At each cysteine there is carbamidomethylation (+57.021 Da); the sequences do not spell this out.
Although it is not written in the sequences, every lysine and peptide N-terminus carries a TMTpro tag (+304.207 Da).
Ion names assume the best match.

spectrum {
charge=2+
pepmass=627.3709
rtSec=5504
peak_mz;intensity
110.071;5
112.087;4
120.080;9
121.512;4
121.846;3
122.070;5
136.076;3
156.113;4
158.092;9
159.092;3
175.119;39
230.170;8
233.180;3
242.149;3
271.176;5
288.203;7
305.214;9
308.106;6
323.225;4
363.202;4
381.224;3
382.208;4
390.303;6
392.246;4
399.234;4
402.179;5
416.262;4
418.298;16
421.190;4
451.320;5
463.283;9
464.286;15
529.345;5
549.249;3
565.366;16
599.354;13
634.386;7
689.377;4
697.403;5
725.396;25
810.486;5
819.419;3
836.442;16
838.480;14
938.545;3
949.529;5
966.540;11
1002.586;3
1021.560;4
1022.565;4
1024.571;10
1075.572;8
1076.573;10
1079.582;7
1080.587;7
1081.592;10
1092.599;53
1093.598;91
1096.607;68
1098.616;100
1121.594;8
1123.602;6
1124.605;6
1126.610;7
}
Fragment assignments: 175.119 y1 | 725.396 b3 | 418.298 b1 | 836.442 y6 | 565.366 b2 | 838.480 b4 | 966.540 b5 | 305.214 cleaved tag | 120.080 Imm-F | 158.092 y1-NH3 | 288.203 y2 | 390.303 a1 | 402.179 internal-CLQ | 810.486 a4 | 529.345 y4 | 271.176 y2-NH3 | 697.403 a3 | 689.377 y5 | 112.087 Imm-R-NH3 | 421.190 internal-FCL | 416.262 y3 | 399.234 y3-NH3 | 819.419 y6-NH3 | 549.249 internal-FCLQ | 938.545 a5
What it could be: {"LFCLQLR": "99%"}
Mods: only the fixed ones
Formula: C51[13C]7H97N13[15N]2O13S
Mass error: -1.1 ppm
Share of listed intensity explained: 30%
Bond coverage: 6 of 6
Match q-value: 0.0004
Species: Homo sapiens
Neutral mass: 1252.727 Da

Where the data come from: The sample was obtained from Homo sapiens. Cleaved with trypsin. Acquisition: HCD on Orbitrap Exploris 480.